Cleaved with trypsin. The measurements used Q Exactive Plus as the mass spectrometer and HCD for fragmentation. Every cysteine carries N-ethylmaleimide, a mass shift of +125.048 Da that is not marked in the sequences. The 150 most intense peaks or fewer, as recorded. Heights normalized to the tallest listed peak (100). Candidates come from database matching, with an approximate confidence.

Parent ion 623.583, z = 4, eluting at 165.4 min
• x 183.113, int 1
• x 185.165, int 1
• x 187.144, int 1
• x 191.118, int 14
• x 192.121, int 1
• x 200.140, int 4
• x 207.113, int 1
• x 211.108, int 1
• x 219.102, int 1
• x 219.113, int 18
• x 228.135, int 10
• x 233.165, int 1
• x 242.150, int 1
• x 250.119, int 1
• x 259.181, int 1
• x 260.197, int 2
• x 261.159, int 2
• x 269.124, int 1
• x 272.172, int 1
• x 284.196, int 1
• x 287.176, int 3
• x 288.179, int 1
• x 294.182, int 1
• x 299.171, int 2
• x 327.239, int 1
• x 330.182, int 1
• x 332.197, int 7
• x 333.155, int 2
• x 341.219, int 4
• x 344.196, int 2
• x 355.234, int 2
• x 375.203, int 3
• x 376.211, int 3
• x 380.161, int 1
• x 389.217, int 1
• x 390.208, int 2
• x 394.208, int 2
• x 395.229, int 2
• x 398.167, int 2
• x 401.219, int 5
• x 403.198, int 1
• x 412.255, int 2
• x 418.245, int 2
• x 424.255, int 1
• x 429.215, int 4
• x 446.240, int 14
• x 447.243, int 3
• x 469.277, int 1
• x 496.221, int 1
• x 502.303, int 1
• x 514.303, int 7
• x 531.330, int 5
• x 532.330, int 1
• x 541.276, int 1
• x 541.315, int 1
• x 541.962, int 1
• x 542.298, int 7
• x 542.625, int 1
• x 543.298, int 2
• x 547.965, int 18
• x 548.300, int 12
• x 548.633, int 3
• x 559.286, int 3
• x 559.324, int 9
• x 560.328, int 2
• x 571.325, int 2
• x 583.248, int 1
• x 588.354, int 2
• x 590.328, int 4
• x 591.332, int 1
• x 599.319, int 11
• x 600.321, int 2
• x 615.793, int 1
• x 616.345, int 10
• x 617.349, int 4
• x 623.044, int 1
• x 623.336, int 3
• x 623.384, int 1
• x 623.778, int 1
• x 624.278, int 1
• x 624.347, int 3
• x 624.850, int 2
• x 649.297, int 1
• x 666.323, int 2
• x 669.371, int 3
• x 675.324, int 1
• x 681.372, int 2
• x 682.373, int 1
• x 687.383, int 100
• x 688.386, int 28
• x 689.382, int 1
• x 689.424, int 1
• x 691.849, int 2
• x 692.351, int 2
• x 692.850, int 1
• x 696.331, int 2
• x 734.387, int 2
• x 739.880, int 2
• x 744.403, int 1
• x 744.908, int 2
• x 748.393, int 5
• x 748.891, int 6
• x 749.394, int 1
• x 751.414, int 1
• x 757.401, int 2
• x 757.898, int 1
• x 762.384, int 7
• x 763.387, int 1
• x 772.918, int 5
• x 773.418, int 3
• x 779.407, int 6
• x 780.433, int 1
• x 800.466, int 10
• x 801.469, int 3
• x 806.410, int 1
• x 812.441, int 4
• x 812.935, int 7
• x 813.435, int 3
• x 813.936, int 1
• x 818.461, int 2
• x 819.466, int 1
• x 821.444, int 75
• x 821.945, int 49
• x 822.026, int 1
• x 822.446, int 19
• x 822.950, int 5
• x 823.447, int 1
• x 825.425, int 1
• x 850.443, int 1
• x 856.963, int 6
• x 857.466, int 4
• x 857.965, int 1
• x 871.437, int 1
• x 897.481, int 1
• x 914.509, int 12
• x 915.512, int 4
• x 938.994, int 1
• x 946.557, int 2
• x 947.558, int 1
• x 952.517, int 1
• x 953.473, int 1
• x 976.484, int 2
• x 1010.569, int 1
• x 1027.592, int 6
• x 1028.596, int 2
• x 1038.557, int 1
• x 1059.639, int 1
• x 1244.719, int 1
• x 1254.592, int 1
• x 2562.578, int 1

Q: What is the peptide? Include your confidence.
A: IGLAFNYAPGNENALKETAEKLK
Reliability: secure
Other possibilities: none close

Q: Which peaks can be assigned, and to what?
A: internal GLA = 242.150 | y2 = 260.197 | internal PGN = 269.124 | b3 = 284.196 | internal NAL = 299.171 | a4 = 327.239 | internal AFN = 333.155 | b4 = 355.234 | internal GLAF = 389.217 | internal PGNE = 398.167 | y7-NH3²⁺ = 401.219 | internal AFNY = 496.221 | b5 = 502.303 | y15³⁺ = 547.965 | y15³⁺ 13C = 548.300 | y15³⁺ 13C2 = 548.633 | internal PGNENA = 583.248 | a6 = 588.354 | b6-NH3 = 599.319 | b6-NH3 13C = 600.321 | b6 = 616.345 | b6 13C = 617.349 | y12²⁺ = 687.383 | y6 = 689.424 | y13²⁺ = 744.403 | y13²⁺ 13C = 744.908 | a7 = 751.414 | b7-NH3 = 762.384 | b7-NH3 13C = 763.387 | y14²⁺ = 772.918 | y14²⁺ 13C = 773.418 | b7 = 779.407 | y15-H2O²⁺ = 812.441 | y15-NH3²⁺ = 812.935 | y15-NH3²⁺ 13C = 813.435 | y15-NH3²⁺ 13C2 = 813.936 | y7 = 818.461 | y7 13C = 819.466 | y15²⁺ = 821.444 | y15²⁺ 13C = 821.945 | a8 = 822.446 | a8 13C = 823.447 | b8 = 850.443 | y16²⁺ = 856.963 | y16²⁺ 13C = 857.466 | y16²⁺ 13C2 = 857.965 | y8 = 946.557 | y8 13C = 947.558 | y9 = 1059.639 | y11 = 1244.719
Probably mixed in: AFLNIPPAQFK/2 at m/z 623.35, with b2 = 219.113 | y2 = 294.182 | b3 = 332.197 | b4 = 446.240 | b5 = 559.324 | y5 = 590.328 | y7 = 800.466 | y8 = 914.509 | y9 = 1027.592